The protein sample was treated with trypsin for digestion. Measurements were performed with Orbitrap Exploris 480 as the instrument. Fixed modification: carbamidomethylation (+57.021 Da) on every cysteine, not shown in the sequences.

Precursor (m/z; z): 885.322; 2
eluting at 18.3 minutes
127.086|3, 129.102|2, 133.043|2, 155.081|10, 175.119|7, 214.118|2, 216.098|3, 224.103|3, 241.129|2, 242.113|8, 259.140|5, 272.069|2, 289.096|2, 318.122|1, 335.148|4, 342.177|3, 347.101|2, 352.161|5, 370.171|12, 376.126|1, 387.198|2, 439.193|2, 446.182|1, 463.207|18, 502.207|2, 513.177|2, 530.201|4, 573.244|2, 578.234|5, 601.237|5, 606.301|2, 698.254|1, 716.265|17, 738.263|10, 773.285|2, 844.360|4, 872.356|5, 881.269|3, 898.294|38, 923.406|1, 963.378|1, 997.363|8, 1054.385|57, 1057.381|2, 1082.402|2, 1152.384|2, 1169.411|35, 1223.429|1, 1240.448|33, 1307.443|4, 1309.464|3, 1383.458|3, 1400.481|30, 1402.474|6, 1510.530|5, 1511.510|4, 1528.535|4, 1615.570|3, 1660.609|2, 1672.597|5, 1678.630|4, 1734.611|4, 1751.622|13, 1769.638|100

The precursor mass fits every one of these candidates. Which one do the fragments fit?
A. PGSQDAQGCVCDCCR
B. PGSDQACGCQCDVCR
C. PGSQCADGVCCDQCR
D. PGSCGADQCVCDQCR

Answer C: PGSQCADGVCCDQCR.

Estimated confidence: 99%
Peak annotations:
175.119  y1
335.148  y2
463.207  y3
578.234  y4
738.263  y5
898.294  y6
997.363  y7
1054.385  y8
1169.411  y9
1240.448  y10
1400.481  y11
1528.535  y12
1615.570  y13
1672.597  y14
155.081  b2
242.113  b3
370.171  b4
530.201  b5
601.237  b6
716.265  b7
773.285  b8
872.356  b9
1307.443  b12
318.122  y2-NH3
446.182  y3-NH3
881.269  y6-NH3
1152.384  y9-NH3
1223.429  y10-NH3
1383.458  y11-NH3
1510.530  y12-H2O
1511.510  y12-NH3
224.103  b3-H2O
352.161  b4-H2O
513.177  b5-NH3
698.254  b7-H2O
127.086  a2
214.118  a3
342.177  a4
502.207  a5
573.244  a6
844.360  a9
1769.638  prec
216.098  internal SQ
289.096  internal QC
347.101  internal CAD
376.126  internal SQC
133.043  Imm-C(cam)